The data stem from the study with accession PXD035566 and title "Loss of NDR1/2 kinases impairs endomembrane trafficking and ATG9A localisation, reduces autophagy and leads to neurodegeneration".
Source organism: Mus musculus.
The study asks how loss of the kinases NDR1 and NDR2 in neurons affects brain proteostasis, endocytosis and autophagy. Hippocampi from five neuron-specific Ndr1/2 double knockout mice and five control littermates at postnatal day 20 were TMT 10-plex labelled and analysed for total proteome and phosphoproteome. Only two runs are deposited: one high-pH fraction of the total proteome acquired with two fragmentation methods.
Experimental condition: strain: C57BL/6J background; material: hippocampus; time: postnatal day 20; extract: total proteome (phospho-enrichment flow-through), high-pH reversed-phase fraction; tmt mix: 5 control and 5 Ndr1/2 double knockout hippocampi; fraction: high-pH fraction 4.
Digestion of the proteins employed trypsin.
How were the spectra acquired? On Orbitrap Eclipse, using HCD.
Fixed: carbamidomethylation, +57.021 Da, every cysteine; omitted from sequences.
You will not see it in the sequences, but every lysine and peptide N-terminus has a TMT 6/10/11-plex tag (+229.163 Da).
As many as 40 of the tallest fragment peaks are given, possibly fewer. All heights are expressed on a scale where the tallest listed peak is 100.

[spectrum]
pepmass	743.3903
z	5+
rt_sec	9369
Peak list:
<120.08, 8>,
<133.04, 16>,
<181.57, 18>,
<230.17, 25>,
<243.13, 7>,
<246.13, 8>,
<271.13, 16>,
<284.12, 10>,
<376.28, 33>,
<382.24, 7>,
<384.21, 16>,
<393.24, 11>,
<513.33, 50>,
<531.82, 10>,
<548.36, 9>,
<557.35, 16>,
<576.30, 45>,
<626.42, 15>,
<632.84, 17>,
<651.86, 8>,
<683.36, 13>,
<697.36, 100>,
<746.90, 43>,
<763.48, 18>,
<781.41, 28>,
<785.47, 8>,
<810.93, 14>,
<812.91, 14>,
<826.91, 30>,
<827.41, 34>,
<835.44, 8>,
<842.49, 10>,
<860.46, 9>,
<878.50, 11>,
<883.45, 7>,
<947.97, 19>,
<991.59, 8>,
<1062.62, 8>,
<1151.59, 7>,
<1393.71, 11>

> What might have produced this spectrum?
SLRTEYGDLEVCIEVVDSVQEAIDHIHK
Estimated probability: 99%

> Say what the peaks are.
133.04	immonium C(cam)
230.17	tag ion
243.13	int(LE)
376.28	y1
382.24	y4^2+
513.33	y2
531.82	y7^2+
576.30	b8^2+
626.42	y3
632.84	b9^2+
651.86	y9-NH3^2+
697.36	b10^2+
746.90	b11^2+
763.48	y4
810.93	y12^2+
826.91	b12^2+
827.41	b12^2+ isotope
860.46	y13^2+
878.50	y5
883.45	b13^2+
947.97	b14^2+
991.59	y6
1062.62	y7
1151.59	b8
1393.71	b10

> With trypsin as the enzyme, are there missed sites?
Number missed: 1, directly after R3.